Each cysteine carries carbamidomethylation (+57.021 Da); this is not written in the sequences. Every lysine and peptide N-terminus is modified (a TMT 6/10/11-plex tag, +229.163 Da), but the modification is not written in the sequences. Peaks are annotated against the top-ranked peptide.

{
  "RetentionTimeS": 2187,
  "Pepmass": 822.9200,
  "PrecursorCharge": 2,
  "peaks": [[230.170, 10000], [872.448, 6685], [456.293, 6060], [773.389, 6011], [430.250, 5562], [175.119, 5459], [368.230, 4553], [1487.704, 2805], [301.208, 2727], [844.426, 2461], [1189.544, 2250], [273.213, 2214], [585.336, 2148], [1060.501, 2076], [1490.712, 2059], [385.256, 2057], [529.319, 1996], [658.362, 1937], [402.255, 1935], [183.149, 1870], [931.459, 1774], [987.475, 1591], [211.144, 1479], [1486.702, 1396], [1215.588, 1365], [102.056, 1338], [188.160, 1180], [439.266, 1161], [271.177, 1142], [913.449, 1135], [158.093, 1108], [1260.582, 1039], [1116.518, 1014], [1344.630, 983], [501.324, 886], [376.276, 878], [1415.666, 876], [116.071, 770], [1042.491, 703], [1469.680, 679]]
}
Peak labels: 175.119 y1 +R, 385.256 y3 +PL, 456.293 y4 +A, 585.336 y5 +E, 872.448 y8 +ASE, 987.475 y9 +D, 1116.518 y10 +E, 1215.588 y11 +V, 1344.630 y12 +E, 301.208 b1 +A, 430.250 b2 +E, 529.319 b3 +V, 658.362 b4 +E, 773.389 b5 +D, 844.426 b6 +A, 931.459 b7 +S, 1060.501 b8 +E, 1189.544 b9 +E, 1260.582 b10 +A, 158.093 y1-NH3, 271.177 y2-NH3, 368.230 y3-NH3, 439.266 y4-NH3, 913.449 b7-H2O, 1042.491 b8-H2O, 273.213 a1, 402.255 a2, 501.324 a3, 183.149 internal-PL-CO, 211.144 internal-PL, 102.056 Imm-E, 230.170 cleaved tag
Suggested sequence: AEVEDASEEAPLR (99%)
Monoisotopic mass: 1643.8205 Da | Mass error: +3.0 ppm | Intensity explained: 89% | Cleavages seen: 11 of 12 | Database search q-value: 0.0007 | Protein: Sarcalumenin (Srl, Q7TQ48) | Protein positions: 20-32 | Peptide ends: one end was not made by the enzyme | Order taken from the database: P11-L12

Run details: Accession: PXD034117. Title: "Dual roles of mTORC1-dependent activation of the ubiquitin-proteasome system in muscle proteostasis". The biological material was derived from Mus musculus. Sample details: material: skeletal muscle. Peptides were generated by digestion with trypsin. Data acquired on Q Exactive HF.